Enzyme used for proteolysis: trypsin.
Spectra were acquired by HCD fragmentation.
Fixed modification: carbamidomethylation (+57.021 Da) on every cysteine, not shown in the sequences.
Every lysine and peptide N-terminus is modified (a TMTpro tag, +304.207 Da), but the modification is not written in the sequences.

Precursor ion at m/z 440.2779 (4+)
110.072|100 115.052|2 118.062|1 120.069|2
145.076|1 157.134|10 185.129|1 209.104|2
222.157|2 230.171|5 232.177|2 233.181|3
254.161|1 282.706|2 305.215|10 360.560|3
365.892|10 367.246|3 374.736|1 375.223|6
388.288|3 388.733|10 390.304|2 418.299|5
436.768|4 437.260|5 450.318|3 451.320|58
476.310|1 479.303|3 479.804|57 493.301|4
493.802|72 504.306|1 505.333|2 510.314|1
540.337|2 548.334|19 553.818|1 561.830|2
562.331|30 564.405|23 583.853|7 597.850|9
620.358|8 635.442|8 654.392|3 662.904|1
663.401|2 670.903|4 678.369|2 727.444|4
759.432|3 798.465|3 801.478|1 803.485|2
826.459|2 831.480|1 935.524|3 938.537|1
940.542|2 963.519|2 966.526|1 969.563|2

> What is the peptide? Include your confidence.
LSDRPLHALK
Estimated confidence: 99%
Lower-ranked matches: nothing close

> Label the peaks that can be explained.
110.07,imm H
157.13,internal-AL-CO
185.13,internal-AL
209.10,internal-HA
254.16,internal-RP
282.71,y2^2+
305.22,tag ion
367.25,internal-RPL
375.22,b7^3+
388.73,b4^2+
390.30,a1
418.30,b1
437.26,b5^2+
451.32,y1
493.80,b6^2+
504.31,internal-RPLH
505.33,b2
553.82,b7-NH3^2+
562.33,b7^2+
564.41,y2
597.85,b8^2+
620.36,b3
635.44,y3
654.39,b9^2+
670.90,y9^2+
759.43,b4-NH3
969.56,b6-NH3

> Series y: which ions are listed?
y1, y2, y3 and y9.